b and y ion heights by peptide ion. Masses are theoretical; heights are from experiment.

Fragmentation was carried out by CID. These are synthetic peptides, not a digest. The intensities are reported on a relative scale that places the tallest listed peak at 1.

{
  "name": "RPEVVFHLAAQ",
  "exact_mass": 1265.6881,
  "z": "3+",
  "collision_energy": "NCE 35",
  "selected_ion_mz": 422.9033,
  "peak_mz": [147.076,218.114,241.640,254.161,291.174,343.685,364.708,383.204,393.219,402.235,433.238,442.753,482.272,489.780,507.274,525.298,539.294,555.801,560.817,581.341,686.362],
  "rel_int": [0.07,0.08,0.01,0.02,0.04,0.02,0.03,0.03,0.03,0.06,0.03,0.02,0.09,0.09,0.02,0.50,0.02,0.04,1.00,0.01,0.04],
  "label": ["y1","y2","b4(2+)","b2","b5(2+)","y6(2+)","b6(2+)","b3","y7(2+)","y4","b7(2+)","y8(2+)","b4","b8(2+)","y9(2+)","b9(2+)","y5","y10(2+)","b10(2+)","b5","y6"]
}

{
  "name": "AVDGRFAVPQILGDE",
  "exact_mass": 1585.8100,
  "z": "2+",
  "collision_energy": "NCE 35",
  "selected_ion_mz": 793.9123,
  "peak_mz": [320.109,433.193,521.277,546.277,577.819,634.362,646.331,651.346,662.872,708.859,717.368,720.386,771.388,816.436,870.457,941.494,1041.548,1154.632,1267.716],
  "rel_int": [0.02,0.06,0.02,0.04,0.08,0.14,0.08,0.02,0.04,0.06,0.08,0.12,0.87,1.00,0.06,0.01,0.06,0.13,0.06],
  "label": ["y3","y4","b10(2+)","y5","b11(2+)","b12(2+)","b6","y12(2+)","b13(2+)","y13(2+)","b7","b14(2+)","y7","b8","y8","y9","b10","b11","b12"]
}

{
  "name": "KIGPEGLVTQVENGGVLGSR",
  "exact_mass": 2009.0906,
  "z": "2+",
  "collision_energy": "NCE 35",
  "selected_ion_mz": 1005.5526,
  "peak_mz": [319.172,432.257,525.303,531.325,582.325,588.346,645.368,658.352,683.372,695.409,714.894,740.394,743.405,759.411,794.477,807.926,856.452,884.963,888.453,895.525,918.497,941.505,987.522,1023.583,1115.580,1122.652,1216.628,1251.694,1315.696,1365.737,1422.759,1428.781,1479.780,1485.802,1578.849,1614.845,1691.933,1711.897,1768.919,1835.986,1882.003],
  "rel_int": [0.04,0.08,0.09,0.03,0.02,0.04,0.11,0.01,0.01,0.10,0.01,0.02,0.02,0.30,0.21,0.02,0.11,0.24,0.39,0.10,0.01,0.21,0.63,0.07,0.24,0.11,1.00,0.13,0.45,0.06,0.02,0.09,0.02,0.31,0.06,0.02,0.05,0.06,0.07,0.03,0.02],
  "label": ["y3","y4","b5","y5","b6","y6","y7","y13(2+)","b13(2+)","b7","y14(2+)","b15(2+)","y15(2+)","y8","b8","y16(2+)","y17(2+)","y18(2+)","y9","b9","b19(2+)","y19(2+)","y10","b10","y11","b11","y12","b12","y13","b13","b14","y14","b15","y15","b16","y16","b17","y17","y18","b19","y19"]
}

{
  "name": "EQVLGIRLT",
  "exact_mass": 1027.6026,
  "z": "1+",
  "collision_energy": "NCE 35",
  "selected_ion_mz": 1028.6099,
  "peak_mz": [357.177,389.251,470.261,502.335,527.282,559.356,640.366,672.440,771.509,796.468,899.567,909.552],
  "rel_int": [0.04,0.02,0.02,0.02,0.05,0.05,0.07,0.06,0.06,0.82,1.00,0.51],
  "label": ["b3","y3","b4","y4","b5","y5","b6","y6","y7","b7","y8","b8"]
}

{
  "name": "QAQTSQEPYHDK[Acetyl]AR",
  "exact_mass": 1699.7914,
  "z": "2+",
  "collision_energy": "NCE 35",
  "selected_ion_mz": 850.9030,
  "peak_mz": [328.162,416.262,464.735,529.257,531.289,593.286,636.802,644.300,668.347,687.326,751.355,763.847,773.342,786.874,831.411,928.464,1057.506,1170.517,1185.565,1272.597,1285.544,1373.644,1455.650,1501.703,1526.687],
  "rel_int": [0.02,0.21,0.02,0.01,0.16,0.01,0.04,0.02,0.15,0.10,0.11,0.01,0.09,0.11,0.03,1.00,0.31,0.06,0.10,0.15,0.08,0.11,0.01,0.01,0.04],
  "label": ["b3","y3","y7(2+)","y8(2+)","y4","y9(2+)","y10(2+)","b6","y5","y11(2+)","y12(2+)","b13(2+)","b7","y13(2+)","y6","y7","y8","b10","y9","y10","b11","y11","b12","y12","b13"]
}

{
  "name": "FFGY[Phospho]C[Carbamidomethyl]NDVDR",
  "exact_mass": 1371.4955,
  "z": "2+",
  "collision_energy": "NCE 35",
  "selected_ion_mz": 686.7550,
  "peak_mz": [290.146,295.144,309.646,352.166,389.214,504.241,511.176,539.687,595.195,613.221,618.284,755.226,778.315,869.269,984.296,1021.344,1078.366,1083.364,1198.391,1225.434],
  "rel_int": [0.07,0.12,0.01,0.05,0.10,0.10,0.03,0.30,0.17,0.41,0.09,0.04,0.25,0.05,0.08,0.13,1.00,0.05,0.10,0.06],
  "label": ["y2","b2","y5(2+)","b3","y3","y4","y7(2+)","y8(2+)","b4","y9(2+)","y5","b5","y6","b6","b7","y7","y8","b8","b9","y9"]
}

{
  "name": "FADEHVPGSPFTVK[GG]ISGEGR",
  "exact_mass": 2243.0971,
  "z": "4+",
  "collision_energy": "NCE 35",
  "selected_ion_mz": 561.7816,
  "peak_mz": [219.113,232.140,253.122,300.624,309.664,334.140,350.158,354.196,361.183,418.204,427.196,430.733,435.570,463.182,464.581,470.712,480.267,483.588,505.237,515.939,519.238,530.791,542.935,548.962,580.630,592.772,594.648,600.241,604.325,609.641,618.321,628.648,637.662,643.296,652.852,671.662,676.004,692.830,696.367,699.310,724.878,773.405,796.362,813.899,822.939,853.384,860.458,870.441,940.416,942.468],
  "rel_int": [0.07,0.04,0.02,0.06,0.02,0.03,0.22,0.01,0.03,0.15,0.03,0.14,0.25,0.02,0.03,0.07,0.07,0.01,0.33,0.88,0.05,0.08,0.15,0.06,0.03,0.05,0.03,0.20,0.06,0.04,0.18,0.01,0.13,0.04,0.21,0.07,1.00,0.06,0.03,0.38,0.04,0.52,0.01,0.03,0.03,0.01,0.04,0.02,0.10,0.01],
  "label": ["b2","y2","y5(2+)","b5(2+)","y6(2+)","b3","b6(2+)","y9(3+)","y3","y4","b8(2+)","y7(2+)","y11(3+)","b4","y12(3+)","b9(2+)","y8(2+)","y13(3+)","y5","y14(3+)","b10(2+)","y9(2+)","b14(3+)","y15(3+)","b15(3+)","b11(2+)","y16(3+)","b5","y10(2+)","b16(3+)","y6","b17(3+)","y17(3+)","b12(2+)","y11(2+)","b18(3+)","y18(3+)","b13(2+)","y12(2+)","b6","y13(2+)","y14(2+)","b7","b14(2+)","y15(2+)","b8","y7","b15(2+)","b9","b17(2+)"]
}

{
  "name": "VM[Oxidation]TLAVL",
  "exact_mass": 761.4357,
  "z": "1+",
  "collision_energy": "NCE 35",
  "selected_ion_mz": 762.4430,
  "peak_mz": [247.111,348.159,415.292,461.243,516.339,532.280,631.348],
  "rel_int": [0.01,0.02,0.03,0.07,0.07,0.26,1.00],
  "label": ["b2","b3","y4","b4","y5","b5","b6"]
}

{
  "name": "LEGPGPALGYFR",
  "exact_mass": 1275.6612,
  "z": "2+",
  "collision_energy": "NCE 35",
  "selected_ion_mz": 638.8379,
  "peak_mz": [243.134,300.155,322.187,412.227,440.737,454.230,485.251,489.264,517.775,542.272,582.296,622.320,655.356,726.393,735.404,823.446,880.468,955.488,977.520,1034.542],
  "rel_int": [0.03,0.02,0.03,0.04,0.04,0.02,0.02,0.30,1.00,0.21,0.04,0.02,0.07,0.01,0.05,0.13,0.06,0.02,0.07,0.14],
  "label": ["b2","b3","y2","y7(2+)","y8(2+)","b5","y3","y9(2+)","y10(2+)","y4","y11(2+)","b7","y5","y6","b8","y7","y8","b10","y9","y10"]
}

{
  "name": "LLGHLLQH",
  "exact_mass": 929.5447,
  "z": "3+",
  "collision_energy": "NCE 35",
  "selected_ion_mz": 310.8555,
  "peak_mz": [156.077,199.113,227.175,255.655,324.216,352.696,397.219,409.238,421.256,510.303],
  "rel_int": [0.04,0.21,0.11,0.02,0.04,1.00,0.02,0.74,0.02,0.02],
  "label": ["y1","y3(2+)","b2","y4(2+)","b6(2+)","y6(2+)","y3","y7(2+)","b4","y4"]
}